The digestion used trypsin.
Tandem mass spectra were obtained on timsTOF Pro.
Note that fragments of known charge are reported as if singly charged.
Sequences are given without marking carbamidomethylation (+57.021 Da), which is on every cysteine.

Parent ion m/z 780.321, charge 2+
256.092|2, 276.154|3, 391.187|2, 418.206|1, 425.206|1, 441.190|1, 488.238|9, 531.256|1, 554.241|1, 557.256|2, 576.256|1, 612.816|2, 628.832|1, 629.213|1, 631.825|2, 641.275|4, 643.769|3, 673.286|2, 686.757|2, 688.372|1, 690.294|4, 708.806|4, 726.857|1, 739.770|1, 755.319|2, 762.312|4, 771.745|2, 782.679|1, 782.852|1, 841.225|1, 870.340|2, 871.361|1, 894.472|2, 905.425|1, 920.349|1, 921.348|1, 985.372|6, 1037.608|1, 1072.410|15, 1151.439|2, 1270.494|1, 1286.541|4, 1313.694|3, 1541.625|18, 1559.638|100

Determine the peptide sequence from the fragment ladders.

A precursor at m/z 780.321 with charge 2+ means a neutral mass of 1558.627 Da.

The y-ion series, read from the C-terminus, with a start of 19.018 (water plus a proton):
y2 276.154: +257.136 = possibly A + W, or E + K, or R + T (order not shown)
y3 391.187: +115.033 = D
y4 554.241: +163.054 = Y
y5 641.275: +87.034 = S
y6 755.319: +114.044 = N
y7 870.340: +115.021 = D
y8 985.372: +115.032 = D
y9 1072.410: +87.038 = S
y(n) 1286.541: +214.131 = possibly L/I + T (order not shown)
Beyond the last y ion, up to the whole peptide (MH+): 273.09 = possibly S + W (order not shown)

The b ladder begins at 1.007 (a proton) and is read from the N-terminus:
b(n) 488.238: +487.231 = residues not identified by this step
b(n) 690.294: +202.056 = possibly D + S (order not shown)

Partial sequence: {273.09}{214.131}SDDNSYD{257.136}.

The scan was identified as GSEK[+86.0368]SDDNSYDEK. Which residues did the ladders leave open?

- GSE: calculated 273.096, observed 273.09
- K[+86.0368]: calculated 214.132, observed 214.131
- EK: calculated 257.138, observed 257.136
Its calculated mass is 1558.627 Da, and the precursor gives 1558.627.

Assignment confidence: 0.90
Peak assignments:
276.154: y2
391.187: y3
554.241: y4
641.275: y5
755.319: y6
870.340: y7
985.372: y8
1072.410: y9
1286.541: y10
643.769: y10++
488.238: b4
690.294: b6
256.092: b3-H2O
557.256: b5-H2O
1151.439: b10-H2O
1559.638: precursor